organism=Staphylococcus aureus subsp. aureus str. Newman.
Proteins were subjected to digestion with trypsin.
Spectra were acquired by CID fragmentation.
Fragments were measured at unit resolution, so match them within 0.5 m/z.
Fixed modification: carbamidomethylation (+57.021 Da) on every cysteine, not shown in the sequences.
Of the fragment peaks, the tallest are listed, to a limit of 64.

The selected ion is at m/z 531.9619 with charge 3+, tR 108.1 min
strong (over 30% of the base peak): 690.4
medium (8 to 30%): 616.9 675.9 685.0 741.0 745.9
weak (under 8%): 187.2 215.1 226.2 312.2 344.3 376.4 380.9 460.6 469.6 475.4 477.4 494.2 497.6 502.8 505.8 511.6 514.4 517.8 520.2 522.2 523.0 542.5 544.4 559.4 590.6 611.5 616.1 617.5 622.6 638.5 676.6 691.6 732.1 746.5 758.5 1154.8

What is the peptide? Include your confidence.
LTFDIEDGIIK[Label:13C(6)15N(2)]DAK[Label:13C(6)15N(2)]
Confidence: very strong

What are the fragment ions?
187.2: a2+ | 215.1: b2+ | 226.2: y2+ | 616.9: y11++ | 675.9: b12-H2O++ | 685.0: b12++ | 690.4: y12++ | 741.0: y13++